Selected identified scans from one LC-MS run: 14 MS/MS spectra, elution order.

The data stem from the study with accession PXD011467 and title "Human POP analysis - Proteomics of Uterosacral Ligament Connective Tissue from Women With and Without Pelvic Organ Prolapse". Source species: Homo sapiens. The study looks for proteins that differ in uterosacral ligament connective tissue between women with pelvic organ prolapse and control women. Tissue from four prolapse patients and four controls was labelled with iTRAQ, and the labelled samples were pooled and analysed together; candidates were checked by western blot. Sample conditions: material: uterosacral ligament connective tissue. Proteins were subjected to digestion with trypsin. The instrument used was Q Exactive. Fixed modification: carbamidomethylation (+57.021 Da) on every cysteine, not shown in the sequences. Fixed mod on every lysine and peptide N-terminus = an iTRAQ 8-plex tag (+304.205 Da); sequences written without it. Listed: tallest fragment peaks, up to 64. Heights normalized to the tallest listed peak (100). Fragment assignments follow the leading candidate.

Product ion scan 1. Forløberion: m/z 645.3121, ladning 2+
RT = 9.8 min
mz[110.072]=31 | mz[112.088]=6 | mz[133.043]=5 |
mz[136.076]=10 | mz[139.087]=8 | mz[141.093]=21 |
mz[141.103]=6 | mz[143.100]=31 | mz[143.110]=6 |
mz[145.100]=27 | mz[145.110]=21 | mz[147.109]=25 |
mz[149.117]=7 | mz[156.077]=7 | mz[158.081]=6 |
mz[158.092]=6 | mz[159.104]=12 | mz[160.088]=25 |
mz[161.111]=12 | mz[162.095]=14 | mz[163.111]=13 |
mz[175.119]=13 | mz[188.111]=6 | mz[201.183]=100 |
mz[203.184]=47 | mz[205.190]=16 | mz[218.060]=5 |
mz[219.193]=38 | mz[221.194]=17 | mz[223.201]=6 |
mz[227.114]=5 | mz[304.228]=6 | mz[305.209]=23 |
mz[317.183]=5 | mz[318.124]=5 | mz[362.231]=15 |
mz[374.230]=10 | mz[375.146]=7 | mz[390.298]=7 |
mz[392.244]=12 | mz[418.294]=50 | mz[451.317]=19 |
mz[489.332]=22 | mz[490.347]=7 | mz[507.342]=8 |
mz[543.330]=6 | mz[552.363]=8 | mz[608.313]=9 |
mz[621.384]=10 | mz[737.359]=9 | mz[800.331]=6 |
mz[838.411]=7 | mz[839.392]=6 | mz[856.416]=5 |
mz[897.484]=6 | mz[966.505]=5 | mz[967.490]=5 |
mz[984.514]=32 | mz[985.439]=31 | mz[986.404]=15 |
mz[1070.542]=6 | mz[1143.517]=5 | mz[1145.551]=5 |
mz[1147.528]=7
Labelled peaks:
- b1, 362.231
- y1, 175.119
- imm Y, 136.076
- y3-NH3, 375.146
- y7, 800.331
- y1-NH3, 158.092
- imm R-NH3, 112.088
- y2-NH3, 318.124
- imm C(cam), 133.043
Suggested sequence: GQSGTYGCR, 0.90
Calculated mass: 1288.6137 Da

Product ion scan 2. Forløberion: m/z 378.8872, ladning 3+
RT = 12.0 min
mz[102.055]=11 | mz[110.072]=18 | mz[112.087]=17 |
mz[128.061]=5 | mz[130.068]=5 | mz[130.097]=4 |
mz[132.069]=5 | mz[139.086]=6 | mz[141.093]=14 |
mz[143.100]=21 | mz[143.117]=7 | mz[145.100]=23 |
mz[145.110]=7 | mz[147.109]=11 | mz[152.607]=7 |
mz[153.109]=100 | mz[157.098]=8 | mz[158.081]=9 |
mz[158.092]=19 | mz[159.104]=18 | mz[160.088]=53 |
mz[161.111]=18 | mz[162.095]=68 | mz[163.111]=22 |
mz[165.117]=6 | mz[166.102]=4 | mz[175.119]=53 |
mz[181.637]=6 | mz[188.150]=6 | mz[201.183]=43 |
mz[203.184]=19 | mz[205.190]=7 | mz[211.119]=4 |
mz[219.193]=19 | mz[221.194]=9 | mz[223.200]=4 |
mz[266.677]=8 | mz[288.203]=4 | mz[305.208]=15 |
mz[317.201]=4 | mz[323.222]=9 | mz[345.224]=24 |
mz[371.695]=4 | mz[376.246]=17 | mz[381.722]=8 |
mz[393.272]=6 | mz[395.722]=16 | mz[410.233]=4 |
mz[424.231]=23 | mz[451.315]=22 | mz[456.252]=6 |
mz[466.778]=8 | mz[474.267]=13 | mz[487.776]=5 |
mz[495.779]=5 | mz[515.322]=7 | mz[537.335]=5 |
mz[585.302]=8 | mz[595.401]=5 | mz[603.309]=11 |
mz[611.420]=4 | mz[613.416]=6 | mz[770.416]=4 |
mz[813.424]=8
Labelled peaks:
- y1, 175.119
- y3, 345.224
- b5(2+), 424.231
- y1-NH3, 158.092
- b1, 376.246
- imm R-NH3, 112.087
- b4(2+), 395.722
- y4, 474.267
- y5, 603.309
- imm E, 102.055
- b2(2+), 266.677
- y5-H2O, 585.302
- b2-NH3, 515.322
- y4-H2O, 456.252
- y2, 288.203
- y6-NH3(2+), 371.695
Suggested sequence: AREEGIR, 0.98
Calculated mass: 1133.6460 Da

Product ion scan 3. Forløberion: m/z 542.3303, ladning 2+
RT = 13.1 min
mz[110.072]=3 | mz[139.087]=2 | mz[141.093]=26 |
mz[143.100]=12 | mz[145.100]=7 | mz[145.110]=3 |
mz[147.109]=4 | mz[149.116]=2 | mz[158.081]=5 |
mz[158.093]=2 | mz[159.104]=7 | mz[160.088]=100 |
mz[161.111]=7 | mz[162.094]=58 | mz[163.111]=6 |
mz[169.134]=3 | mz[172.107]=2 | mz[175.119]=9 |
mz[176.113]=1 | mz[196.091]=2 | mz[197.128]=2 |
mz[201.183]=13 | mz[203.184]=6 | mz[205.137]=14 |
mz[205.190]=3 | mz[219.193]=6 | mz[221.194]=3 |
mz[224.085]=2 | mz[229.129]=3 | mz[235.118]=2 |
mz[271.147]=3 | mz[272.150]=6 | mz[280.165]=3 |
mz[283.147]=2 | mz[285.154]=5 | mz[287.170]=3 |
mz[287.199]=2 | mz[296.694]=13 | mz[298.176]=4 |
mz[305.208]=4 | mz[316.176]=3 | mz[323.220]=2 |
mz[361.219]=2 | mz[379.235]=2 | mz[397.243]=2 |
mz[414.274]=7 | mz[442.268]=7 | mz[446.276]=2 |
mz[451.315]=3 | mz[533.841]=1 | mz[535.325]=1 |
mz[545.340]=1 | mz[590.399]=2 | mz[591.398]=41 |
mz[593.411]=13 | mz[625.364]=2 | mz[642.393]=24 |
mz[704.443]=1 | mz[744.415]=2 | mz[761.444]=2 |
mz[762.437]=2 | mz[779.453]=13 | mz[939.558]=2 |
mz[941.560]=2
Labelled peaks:
- y6, 642.393
- y1, 175.119
- b1, 442.268
- a1, 414.274
- imm H, 110.072
- y2-NH3, 229.129
- y4, 446.276
- y6-NH3, 625.364
- y1-NH3, 158.093
- b4-H2O(2+), 361.219
- y5, 545.340
Suggested sequence: HPVTVAR, 0.90
Calculated mass: 1082.6503 Da

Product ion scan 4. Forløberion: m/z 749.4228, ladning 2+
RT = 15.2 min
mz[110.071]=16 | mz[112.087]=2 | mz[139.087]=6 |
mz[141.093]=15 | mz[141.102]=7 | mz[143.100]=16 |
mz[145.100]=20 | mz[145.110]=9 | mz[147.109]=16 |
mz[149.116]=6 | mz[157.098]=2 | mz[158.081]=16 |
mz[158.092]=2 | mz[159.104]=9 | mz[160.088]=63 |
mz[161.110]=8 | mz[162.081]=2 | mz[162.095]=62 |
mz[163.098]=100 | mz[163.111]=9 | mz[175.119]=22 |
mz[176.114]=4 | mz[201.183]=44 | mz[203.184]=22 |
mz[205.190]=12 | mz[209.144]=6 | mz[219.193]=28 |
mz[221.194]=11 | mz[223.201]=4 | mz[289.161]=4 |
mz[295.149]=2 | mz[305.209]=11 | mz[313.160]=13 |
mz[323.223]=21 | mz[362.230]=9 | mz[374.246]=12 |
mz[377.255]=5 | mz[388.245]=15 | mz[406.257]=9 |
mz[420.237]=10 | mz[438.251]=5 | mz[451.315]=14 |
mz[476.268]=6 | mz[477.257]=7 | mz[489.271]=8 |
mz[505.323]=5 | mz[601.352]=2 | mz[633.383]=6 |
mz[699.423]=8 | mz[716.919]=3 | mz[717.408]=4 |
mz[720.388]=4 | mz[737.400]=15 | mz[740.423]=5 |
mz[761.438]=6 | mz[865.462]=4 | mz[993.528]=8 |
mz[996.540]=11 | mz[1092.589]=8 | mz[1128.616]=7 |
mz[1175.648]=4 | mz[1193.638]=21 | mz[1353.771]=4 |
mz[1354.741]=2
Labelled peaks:
- y1, 175.119
- imm H, 110.071
- y6, 737.400
- intact tag, 305.209
- b1, 406.257
- y9, 1092.589
- y8, 993.528
- b3, 633.383
- b4, 761.438
- p-H2O(2+), 740.423
- b2, 505.323
- y7, 865.462
- y6-NH3, 720.388
- y1-NH3, 158.092
- y2-NH3, 295.149
- imm R-NH3, 112.087
Suggested sequence: TVQQPTVQHR, 0.90
Calculated mass: 1496.8366 Da

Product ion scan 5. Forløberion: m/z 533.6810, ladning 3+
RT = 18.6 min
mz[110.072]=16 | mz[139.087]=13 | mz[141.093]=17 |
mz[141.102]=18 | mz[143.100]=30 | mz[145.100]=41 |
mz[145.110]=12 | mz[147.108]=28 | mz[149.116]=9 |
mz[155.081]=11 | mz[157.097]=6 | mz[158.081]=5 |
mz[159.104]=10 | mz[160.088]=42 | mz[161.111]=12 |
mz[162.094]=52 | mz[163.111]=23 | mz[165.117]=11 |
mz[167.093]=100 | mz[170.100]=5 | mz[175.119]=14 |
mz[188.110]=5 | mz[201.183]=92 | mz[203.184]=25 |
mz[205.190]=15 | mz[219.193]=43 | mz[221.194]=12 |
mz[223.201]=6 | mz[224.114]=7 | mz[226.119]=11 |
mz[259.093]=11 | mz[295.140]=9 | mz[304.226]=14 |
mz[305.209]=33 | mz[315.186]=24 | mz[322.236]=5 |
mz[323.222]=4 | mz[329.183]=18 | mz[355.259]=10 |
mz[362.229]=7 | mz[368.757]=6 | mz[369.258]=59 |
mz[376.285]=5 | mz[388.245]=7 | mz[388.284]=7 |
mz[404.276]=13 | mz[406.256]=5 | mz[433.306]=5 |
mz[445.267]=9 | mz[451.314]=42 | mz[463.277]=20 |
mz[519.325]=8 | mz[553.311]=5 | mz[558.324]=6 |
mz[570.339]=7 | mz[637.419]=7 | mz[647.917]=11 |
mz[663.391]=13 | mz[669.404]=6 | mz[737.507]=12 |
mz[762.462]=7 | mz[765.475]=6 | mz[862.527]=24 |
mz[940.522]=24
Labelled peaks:
- b1(2+), 369.258
- y1, 451.314
- intact tag, 305.209
- y6, 862.527
- b1, 737.507
- y3, 637.419
- y5, 765.475
- y1-H2O, 433.306
Suggested sequence: KPGASVK, 0.90
Calculated mass: 1598.0284 Da

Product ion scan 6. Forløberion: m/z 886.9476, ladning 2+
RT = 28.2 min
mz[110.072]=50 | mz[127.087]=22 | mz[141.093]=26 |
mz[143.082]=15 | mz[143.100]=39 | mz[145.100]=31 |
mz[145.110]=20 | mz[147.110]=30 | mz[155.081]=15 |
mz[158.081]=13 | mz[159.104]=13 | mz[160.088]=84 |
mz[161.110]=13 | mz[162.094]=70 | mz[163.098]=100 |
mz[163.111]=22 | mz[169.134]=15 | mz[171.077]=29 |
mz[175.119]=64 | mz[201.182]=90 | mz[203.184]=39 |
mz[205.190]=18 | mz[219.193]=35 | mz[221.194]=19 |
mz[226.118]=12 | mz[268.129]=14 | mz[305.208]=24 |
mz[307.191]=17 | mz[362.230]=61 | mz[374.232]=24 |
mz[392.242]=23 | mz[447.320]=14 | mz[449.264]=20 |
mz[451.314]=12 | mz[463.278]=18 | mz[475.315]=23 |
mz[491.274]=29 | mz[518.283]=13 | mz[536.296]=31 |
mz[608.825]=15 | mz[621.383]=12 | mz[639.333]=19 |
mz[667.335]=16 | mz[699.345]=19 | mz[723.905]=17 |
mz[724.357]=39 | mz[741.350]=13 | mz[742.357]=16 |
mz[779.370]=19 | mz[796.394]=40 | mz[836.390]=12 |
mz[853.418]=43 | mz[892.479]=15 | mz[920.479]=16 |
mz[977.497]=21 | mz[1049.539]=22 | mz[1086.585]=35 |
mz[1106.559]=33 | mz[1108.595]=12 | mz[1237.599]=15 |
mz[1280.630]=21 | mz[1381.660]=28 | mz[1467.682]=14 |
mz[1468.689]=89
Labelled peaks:
- y1, 175.119
- y9, 853.418
- y8, 796.394
- b5, 724.357
- y12, 1106.559
- b3, 536.296
- y15, 1381.660
- b1, 392.242
- y11, 1049.539
- b8, 977.497
- b2, 449.264
- y8-NH3, 779.370
- y7, 699.345
- b7, 920.479
- b4, 667.335
- y13, 1237.599
- int GPP(ox), 268.129
- b3-H2O, 518.283
- int GPA, 226.118
- y9-NH3, 836.390
Suggested sequence: SGSMGPVGPP(ox)GPAGER, 0.90; alternatively SGSMGPVGPPGP(ox)AGER, 0.05
Calculated mass: 1771.8830 Da

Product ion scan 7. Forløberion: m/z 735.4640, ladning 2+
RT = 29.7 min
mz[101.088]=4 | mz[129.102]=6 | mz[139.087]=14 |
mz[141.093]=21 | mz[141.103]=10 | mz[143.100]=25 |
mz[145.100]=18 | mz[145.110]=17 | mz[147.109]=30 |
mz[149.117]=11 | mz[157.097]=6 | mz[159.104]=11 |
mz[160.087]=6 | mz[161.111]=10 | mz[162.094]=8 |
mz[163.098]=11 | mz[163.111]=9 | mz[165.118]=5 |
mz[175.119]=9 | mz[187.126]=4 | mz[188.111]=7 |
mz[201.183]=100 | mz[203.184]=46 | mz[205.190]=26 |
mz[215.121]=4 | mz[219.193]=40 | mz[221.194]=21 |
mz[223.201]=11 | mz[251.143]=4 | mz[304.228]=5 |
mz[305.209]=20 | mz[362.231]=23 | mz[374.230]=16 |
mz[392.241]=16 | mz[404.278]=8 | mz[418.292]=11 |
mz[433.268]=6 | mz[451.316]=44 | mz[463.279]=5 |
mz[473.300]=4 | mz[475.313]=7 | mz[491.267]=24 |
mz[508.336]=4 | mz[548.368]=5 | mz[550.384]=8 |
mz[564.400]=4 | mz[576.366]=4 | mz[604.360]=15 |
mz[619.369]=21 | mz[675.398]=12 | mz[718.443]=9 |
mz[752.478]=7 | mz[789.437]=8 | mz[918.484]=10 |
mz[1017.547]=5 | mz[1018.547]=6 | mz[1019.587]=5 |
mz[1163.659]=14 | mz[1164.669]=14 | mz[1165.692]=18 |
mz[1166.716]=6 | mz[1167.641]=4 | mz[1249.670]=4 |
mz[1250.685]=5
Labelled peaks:
- y1, 451.316
- b3, 619.369
- intact tag, 305.209
- b1, 392.241
- b4, 718.443
- y4, 752.478
- b2-H2O, 473.300
- y2, 564.400
Suggested sequence: SVQVSTLK, 0.90
Calculated mass: 1468.9075 Da

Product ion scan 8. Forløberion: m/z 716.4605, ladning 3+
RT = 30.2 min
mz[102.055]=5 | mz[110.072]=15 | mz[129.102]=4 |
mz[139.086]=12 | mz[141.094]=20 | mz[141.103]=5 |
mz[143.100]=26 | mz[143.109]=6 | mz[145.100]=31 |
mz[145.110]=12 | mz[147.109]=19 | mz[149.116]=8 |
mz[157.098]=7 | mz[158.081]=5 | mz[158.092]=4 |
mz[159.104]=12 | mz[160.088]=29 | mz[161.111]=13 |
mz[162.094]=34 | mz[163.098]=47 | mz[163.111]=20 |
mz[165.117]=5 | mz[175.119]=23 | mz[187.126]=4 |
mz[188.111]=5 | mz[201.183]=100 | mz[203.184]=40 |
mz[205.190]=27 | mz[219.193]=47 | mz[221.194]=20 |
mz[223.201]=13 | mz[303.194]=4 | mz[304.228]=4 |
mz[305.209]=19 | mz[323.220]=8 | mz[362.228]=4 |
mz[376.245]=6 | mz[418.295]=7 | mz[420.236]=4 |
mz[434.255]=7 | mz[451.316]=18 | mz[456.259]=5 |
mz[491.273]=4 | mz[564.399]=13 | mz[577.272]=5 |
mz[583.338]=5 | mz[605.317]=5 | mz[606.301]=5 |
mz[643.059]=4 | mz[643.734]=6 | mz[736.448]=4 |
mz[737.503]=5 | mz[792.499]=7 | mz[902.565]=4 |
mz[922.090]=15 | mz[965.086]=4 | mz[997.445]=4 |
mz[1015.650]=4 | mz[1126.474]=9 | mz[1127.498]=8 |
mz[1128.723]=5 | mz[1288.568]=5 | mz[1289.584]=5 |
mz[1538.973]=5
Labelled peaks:
- intact tag, 305.209
- y1, 451.316
- y2, 564.399
- b6(2+), 792.499
- b1, 737.503
- imm E, 102.055
- y4, 736.448
Suggested sequence: KKLEGDLK, 0.90
Calculated mass: 2146.3760 Da

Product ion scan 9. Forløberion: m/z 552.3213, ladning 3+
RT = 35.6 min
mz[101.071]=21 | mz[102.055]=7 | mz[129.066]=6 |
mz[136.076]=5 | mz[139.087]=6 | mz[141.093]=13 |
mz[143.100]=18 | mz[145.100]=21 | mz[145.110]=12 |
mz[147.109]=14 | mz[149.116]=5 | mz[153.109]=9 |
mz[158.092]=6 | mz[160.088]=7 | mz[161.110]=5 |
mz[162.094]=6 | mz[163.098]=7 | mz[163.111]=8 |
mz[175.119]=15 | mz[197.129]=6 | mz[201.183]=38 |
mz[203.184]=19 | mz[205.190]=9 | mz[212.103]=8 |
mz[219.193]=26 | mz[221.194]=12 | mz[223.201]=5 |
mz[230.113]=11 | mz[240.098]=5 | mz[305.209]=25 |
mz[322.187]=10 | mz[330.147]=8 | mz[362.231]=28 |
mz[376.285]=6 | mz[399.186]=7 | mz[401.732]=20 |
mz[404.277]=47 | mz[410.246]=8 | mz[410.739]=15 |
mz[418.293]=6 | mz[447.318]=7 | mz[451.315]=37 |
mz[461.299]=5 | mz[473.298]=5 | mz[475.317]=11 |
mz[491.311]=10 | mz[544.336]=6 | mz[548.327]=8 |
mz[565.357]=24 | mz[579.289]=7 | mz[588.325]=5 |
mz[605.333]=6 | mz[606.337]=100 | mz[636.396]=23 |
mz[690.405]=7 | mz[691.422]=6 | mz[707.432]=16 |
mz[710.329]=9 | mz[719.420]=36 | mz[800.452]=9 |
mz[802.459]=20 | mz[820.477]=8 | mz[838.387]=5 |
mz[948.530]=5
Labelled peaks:
- b3, 606.337
- b1, 404.277
- y1, 451.315
- b4, 719.420
- intact tag, 305.209
- y2, 565.357
- y3, 636.396
- imm Q, 101.071
- b5-H2O, 802.459
- y4, 707.432
- int TQ, 230.113
- b2, 491.311
- int TQ-H2O, 212.103
- y2-NH3, 548.327
- y4-NH3, 690.405
- a4, 691.422
- a1, 376.285
- b3-H2O, 588.325
- b6, 948.530
- b2-H2O, 473.298
Suggested sequence: VSDLTQAANK, 0.99
Calculated mass: 1653.9511 Da

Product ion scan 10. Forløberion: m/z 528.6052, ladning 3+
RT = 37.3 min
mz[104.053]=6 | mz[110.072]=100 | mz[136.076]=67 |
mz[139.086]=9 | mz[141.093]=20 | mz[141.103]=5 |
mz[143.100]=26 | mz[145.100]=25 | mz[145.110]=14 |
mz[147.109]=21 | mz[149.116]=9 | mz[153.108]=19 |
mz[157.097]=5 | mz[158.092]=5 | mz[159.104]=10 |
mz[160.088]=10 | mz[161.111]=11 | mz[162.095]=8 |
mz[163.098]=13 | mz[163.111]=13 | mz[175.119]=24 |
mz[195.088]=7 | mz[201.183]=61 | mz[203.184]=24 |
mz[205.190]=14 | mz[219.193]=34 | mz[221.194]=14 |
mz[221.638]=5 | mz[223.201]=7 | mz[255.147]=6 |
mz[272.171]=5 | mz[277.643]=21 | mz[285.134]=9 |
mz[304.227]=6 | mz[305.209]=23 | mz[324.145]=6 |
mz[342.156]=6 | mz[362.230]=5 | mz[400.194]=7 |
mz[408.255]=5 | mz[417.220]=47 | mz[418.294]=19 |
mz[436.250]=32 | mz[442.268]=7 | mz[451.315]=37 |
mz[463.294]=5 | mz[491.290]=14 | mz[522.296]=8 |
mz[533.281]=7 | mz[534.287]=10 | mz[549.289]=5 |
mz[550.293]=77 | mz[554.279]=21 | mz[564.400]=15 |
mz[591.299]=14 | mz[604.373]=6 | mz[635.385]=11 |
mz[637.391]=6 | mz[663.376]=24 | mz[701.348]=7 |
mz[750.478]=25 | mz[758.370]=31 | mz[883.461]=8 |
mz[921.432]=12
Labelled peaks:
- imm H, 110.072
- b2, 550.293
- imm Y, 136.076
- y4, 417.220
- b1, 436.250
- y7, 758.370
- b3, 663.376
- y1, 175.119
- y5(2+), 277.643
- y5, 554.279
- y8, 921.432
- a3, 635.385
- int FH, 285.134
- a2, 522.296
- b5, 883.461
- int HG, 195.088
- y4-NH3, 400.194
- y6, 701.348
- int GFH, 342.156
- imm M, 104.053
- y1-NH3, 158.092
- a1, 408.255
Suggested sequence: MNLYGFHGGQR, 0.99
Calculated mass: 1582.7981 Da

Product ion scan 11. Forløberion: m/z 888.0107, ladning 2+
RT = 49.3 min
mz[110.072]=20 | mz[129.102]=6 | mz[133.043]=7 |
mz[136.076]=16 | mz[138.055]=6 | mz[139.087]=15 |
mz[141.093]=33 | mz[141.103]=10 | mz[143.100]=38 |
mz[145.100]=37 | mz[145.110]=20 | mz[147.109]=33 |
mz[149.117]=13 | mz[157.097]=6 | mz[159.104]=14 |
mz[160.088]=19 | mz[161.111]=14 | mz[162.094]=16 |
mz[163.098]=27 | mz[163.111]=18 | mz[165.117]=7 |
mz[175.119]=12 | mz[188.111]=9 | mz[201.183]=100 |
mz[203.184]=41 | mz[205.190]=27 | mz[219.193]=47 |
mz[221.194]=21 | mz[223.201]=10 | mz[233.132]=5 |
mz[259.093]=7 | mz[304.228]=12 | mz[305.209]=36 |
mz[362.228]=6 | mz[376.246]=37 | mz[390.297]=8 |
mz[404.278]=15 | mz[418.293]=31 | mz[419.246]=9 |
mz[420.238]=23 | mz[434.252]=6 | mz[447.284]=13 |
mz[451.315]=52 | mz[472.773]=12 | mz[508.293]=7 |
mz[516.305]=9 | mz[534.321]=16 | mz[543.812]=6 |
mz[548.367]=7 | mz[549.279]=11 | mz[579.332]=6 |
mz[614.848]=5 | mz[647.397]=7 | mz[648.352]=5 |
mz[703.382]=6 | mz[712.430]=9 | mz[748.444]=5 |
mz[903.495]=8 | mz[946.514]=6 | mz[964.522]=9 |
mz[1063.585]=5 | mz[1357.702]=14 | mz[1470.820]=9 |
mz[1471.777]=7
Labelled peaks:
- y1, 451.315
- b1, 376.246
- intact tag, 305.209
- b3, 534.321
- b2, 447.284
- y3, 712.430
- b3-H2O, 516.305
- b7, 964.522
- b4, 647.397
- b7-H2O, 946.514
- b8, 1063.585
- b5, 748.444
Suggested sequence: AASITSEVFNK, 0.99
Calculated mass: 1774.0086 Da

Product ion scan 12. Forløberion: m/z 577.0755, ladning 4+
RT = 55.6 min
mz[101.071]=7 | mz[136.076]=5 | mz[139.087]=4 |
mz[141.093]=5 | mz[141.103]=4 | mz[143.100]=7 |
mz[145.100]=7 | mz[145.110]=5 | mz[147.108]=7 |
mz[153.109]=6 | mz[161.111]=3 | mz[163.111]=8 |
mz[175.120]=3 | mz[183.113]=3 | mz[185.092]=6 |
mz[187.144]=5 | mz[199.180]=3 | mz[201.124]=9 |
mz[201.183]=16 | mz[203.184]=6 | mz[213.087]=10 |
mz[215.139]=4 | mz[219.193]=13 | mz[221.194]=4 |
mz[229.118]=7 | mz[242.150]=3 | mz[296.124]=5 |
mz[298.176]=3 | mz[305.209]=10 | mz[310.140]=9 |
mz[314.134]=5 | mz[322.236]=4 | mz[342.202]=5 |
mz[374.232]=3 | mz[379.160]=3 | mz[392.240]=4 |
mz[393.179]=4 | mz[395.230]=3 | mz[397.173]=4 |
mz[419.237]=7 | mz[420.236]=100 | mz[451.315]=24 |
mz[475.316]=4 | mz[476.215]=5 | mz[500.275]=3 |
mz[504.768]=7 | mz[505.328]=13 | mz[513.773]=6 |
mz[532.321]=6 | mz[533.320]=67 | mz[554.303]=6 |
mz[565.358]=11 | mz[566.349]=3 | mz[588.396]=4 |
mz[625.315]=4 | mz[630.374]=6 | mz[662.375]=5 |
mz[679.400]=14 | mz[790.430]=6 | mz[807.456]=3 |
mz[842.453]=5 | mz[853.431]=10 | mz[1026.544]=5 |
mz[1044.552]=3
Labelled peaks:
- b1, 420.236
- b2, 533.320
- y1, 451.315
- y3, 679.400
- a2, 505.328
- y2, 565.358
- intact tag, 305.209
- int PD, 213.087
- int LD-CO, 201.124
- int PPD, 310.140
- int LD, 229.118
- imm Q, 101.071
- int PD-CO, 185.092
- b3, 630.374
- y4-NH3, 790.430
- b5, 842.453
- y3-NH3, 662.375
- int PDT-H2O, 296.124
- int PDT, 314.134
- int TL-CO, 187.144
- int LLD, 342.202
- b7-H2O, 1026.544
- a1, 392.240
- int TL, 215.139
- int PPDTTL, 625.315
- int LQ, 242.150
- y4, 807.456
- b7, 1044.552
Suggested sequence: DLPPDTTLLDLQNNK, 0.99
Calculated mass: 2304.2786 Da

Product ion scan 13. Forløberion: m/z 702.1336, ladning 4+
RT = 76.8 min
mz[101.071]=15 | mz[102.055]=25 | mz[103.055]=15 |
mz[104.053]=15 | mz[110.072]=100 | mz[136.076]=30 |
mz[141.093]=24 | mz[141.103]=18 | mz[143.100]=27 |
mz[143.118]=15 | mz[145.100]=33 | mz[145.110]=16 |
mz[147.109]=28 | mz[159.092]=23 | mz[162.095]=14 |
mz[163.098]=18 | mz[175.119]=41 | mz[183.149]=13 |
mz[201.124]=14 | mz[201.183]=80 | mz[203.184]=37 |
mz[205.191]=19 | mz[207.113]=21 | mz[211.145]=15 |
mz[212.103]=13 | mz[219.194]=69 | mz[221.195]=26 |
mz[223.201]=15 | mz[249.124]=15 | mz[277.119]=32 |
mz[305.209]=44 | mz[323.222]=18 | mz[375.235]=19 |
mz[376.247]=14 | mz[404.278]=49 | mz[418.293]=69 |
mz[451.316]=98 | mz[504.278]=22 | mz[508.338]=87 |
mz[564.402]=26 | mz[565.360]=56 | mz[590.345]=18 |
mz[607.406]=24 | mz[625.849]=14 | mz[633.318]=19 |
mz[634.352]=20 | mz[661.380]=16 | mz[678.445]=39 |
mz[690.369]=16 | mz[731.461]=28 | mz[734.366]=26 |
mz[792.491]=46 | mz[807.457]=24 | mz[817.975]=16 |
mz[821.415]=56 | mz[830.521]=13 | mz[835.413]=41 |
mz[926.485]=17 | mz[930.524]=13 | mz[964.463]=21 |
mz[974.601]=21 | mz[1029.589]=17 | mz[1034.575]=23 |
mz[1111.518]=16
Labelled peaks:
- imm H, 110.072
- y1, 451.316
- y2, 508.338
- b11(2+), 821.415
- b1, 404.278
- intact tag, 305.209
- y4, 678.445
- imm Y, 136.076
- imm E, 102.055
- y3, 607.406
- b8(2+), 634.352
- b6, 1029.589
- b13(2+), 926.485
- b5, 930.524
Suggested sequence: VYSIYVHTVCDPLFEAVGK, 0.99
Calculated mass: 2804.5032 Da
Probably co-isolated: LFIGGLSFETTEESLR (3+), giving y1 175.119, y3 375.235, y4 504.278, b2 565.360, y5 633.318, y6 734.366, b5 792.491, y7 835.413, y9 1111.518

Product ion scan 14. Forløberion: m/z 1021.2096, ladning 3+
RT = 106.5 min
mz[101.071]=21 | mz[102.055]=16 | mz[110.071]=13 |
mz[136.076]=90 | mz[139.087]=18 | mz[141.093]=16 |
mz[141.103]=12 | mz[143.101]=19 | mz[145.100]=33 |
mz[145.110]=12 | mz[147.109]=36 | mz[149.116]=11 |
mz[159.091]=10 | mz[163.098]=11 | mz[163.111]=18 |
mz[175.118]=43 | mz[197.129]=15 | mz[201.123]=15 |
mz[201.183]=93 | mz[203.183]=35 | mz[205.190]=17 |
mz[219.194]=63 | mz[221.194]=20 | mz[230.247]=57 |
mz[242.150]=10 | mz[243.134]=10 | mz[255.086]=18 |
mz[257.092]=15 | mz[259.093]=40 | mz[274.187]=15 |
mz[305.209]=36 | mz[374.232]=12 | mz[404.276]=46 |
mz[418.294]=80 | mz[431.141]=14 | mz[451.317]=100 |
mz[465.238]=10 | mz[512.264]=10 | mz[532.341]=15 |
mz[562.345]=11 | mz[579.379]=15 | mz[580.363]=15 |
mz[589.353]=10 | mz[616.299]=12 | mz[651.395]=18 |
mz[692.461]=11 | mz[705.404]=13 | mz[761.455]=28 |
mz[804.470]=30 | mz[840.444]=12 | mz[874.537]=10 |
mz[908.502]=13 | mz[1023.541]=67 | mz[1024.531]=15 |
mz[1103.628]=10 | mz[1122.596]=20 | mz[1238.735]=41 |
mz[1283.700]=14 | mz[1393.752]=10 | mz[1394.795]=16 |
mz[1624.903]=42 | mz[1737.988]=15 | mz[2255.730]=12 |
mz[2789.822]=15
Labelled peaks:
- y1, 451.317
- imm Y, 136.076
- b7, 1023.541
- b1, 404.276
- y11, 1624.903
- intact tag, 305.209
- y4-NH3, 804.470
- b5, 761.455
- imm Q, 101.071
- b8, 1122.596
- imm E, 102.055
- y2, 579.379
- y8, 1283.700
- int ADED, 431.141
- b6, 908.502
- y2-NH3, 562.345
- y3, 692.461
- b3, 589.353
Suggested sequence: VGQTAFDVADEDILGYLEELQK, 0.98
Calculated mass: 3060.6117 Da